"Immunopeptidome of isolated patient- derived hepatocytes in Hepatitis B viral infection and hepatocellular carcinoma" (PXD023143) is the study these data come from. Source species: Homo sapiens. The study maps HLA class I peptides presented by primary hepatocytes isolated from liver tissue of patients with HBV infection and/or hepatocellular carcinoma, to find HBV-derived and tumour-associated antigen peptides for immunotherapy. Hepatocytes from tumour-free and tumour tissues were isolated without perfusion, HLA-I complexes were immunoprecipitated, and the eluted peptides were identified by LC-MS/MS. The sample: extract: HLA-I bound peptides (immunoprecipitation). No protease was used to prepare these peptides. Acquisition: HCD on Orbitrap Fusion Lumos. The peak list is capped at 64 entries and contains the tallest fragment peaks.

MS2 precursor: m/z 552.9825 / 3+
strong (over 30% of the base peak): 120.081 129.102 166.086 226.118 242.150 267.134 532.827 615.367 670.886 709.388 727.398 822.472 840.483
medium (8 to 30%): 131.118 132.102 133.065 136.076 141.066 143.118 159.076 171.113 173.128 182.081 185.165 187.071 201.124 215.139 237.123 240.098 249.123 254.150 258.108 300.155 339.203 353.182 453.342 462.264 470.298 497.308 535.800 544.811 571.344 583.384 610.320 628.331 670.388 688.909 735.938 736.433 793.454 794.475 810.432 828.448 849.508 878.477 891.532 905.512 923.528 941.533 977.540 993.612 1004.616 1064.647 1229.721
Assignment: ADLQPQLKIDKAVAF
Confidence in the match: confident
Not ruled out: none in contention
Molecular formula: C76H125N19O22 | Precursor mass error: +0.6 ppm | Intensity explained: 36% | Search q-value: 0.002 | Protein match: Cytochrome b-c1 complex subunit 2, mitochondrial (UQCRC2, P22695) | Protein positions: 152-166 | Taxon: Homo sapiens
Fragment matches: y1 166.086; y2 237.123; y8 891.532; y9 1004.616; y11 1229.721; y11^2 615.367; y13^2 735.938; y14^2 793.454; b2 187.071; b3 300.155; y12-H2O^2 670.388; y12-NH3^2 670.886; a2 159.076; int. AVA 242.150; int. LQP 339.203; int. LKID 470.298; imm F 120.081; y13^2 iso1 736.433